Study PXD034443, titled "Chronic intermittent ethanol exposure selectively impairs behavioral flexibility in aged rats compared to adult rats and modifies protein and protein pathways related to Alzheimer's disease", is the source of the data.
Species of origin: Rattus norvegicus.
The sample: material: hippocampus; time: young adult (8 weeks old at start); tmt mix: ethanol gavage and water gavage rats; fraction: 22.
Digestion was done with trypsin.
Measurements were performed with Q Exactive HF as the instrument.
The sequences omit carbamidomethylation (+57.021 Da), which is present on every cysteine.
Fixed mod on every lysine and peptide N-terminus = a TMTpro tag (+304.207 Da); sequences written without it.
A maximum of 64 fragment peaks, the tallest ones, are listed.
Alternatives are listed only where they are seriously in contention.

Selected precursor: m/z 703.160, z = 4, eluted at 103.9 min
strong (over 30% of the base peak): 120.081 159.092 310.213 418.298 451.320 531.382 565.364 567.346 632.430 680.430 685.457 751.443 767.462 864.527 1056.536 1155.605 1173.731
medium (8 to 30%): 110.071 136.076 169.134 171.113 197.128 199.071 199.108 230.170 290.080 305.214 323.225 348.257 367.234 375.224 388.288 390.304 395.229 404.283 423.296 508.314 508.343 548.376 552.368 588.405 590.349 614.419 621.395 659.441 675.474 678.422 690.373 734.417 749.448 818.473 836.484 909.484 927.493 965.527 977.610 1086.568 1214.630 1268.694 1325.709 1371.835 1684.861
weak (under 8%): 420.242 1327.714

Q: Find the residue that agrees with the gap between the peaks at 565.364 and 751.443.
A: Delta = 186.079; match: tryptophan (W) (residue mass 186.079).

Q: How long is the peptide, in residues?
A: Residue count: 19.

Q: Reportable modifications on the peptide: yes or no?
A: No, none.

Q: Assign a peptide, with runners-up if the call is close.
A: VYLSCEVIGIPTPVLIWNK
Confidence: 0.99

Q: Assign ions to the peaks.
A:
y3 751.443
b6 1056.536
b3 680.430
y2 565.364
y1 451.320
b4 767.462
b2 567.346
b7 1155.605
y4 864.527
immonium W 159.092
int. PVL 310.213
y7 1173.731
int. PV 197.128
y5 977.610
b9 1325.709
b1 404.283
b4-H2O 749.448
immonium Y 136.076
int. PTPV 395.229
int. PTPVL 508.314
int. PV-CO 169.134
intact tag 305.214
b5 927.493
int. PT 199.108
y9 1371.835
y3-NH3 734.417
int. IG 171.113
b5-H2O 909.484
int. PVLI 423.296
int. CE 290.080
b8 1268.694
int. PTPVLI 621.395

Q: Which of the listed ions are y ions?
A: y1, y2, y3, y4, y5, y7 and y9.